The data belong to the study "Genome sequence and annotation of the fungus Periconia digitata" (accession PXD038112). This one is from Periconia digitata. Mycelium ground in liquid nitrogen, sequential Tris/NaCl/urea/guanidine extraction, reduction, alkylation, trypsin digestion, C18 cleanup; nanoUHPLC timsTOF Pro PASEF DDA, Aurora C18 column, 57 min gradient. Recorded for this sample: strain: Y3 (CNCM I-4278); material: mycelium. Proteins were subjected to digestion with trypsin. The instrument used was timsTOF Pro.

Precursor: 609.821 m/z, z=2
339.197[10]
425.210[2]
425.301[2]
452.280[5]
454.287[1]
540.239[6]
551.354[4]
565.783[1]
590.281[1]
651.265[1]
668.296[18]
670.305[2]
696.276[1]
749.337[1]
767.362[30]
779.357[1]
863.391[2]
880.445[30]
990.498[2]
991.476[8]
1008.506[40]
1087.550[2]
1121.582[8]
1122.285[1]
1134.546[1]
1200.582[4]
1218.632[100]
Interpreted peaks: y3 at 425.21; y4 at 540.24; y5 at 668.30; y6 at 767.36; y7 at 880.45; y8 at 1008.51; y9 at 1121.58; b3 at 339.20; b4 at 452.28; b5 at 551.35; y5-NH3 at 651.27; y6-H2O at 749.34; y8-H2O at 990.50; y8-NH3 at 991.48; prec at 1218.63
Top candidate: PLQIVQDSYR
How sure: confident, 99%
Elemental formula: C54H87N15O17; Intensity explained: 93%; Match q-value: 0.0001; Protein: Catalase (PDIGIT_LOCUS8068, A0A9W4UIM9); Protein positions: 675-684; Protein's organism: Periconia digitata